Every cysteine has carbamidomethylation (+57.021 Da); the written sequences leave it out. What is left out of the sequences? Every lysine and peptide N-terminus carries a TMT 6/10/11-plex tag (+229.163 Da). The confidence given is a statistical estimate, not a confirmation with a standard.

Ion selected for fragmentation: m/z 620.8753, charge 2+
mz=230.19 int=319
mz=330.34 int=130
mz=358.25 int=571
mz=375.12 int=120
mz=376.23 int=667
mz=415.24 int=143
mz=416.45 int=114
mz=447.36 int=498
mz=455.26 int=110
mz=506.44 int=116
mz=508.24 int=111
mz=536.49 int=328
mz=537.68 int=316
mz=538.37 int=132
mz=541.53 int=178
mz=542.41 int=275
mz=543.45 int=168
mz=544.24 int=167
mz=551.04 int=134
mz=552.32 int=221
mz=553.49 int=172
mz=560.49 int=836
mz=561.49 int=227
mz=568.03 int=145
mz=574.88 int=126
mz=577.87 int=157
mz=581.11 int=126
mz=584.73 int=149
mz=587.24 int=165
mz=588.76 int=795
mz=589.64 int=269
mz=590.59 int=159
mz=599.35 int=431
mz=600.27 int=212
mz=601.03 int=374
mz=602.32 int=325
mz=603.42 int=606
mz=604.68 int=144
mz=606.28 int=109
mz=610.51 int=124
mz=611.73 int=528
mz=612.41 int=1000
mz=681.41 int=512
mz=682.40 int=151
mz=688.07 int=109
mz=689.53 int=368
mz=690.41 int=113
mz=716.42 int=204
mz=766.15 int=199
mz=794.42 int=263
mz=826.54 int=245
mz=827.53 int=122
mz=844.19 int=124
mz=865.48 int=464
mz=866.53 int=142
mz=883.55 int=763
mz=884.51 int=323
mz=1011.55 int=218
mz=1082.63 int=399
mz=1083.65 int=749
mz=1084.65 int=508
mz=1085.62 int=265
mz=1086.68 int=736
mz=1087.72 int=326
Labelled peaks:
  376.23 y1 +K
  447.36 y2 +A
  560.49 y3 +L
  689.53 y4 +E
  826.54 y5 +H
  883.55 y6 +G
  358.25 b1 +Q
  415.24 b2 +G
  552.32 b3 +H
  681.41 b4 +E
  794.42 b5 +L
  865.48 b6 +A
  542.41 y3-H2O
  330.34 a1
  611.73 p-H2O 2+
  561.49 y3 13C
  682.40 b4 13C
  690.41 y4 13C
  827.53 y5 13C
  884.51 y6 13C
Candidate: QGHELAK
Estimated confidence: firm
Mods: only the fixed ones; Elemental formula: C49[13C]8H95N13[15N]2O15; Monoisotopic mass: 1239.7341 Da; Precursor mass error: +1.6 ppm; Matched intensity: 38%; Cleavages seen: 6 of 6; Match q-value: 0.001; Measured neutral mass: 1239.736 Da; Order not shown by the fragments: none

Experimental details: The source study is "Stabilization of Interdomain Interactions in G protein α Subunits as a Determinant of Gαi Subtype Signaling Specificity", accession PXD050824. The sample originates from Homo sapiens. Cleavage enzyme: trypsin. MS instrument: Orbitrap Fusion | fragmentation: CID. Fragment tolerance: 0.5 m/z.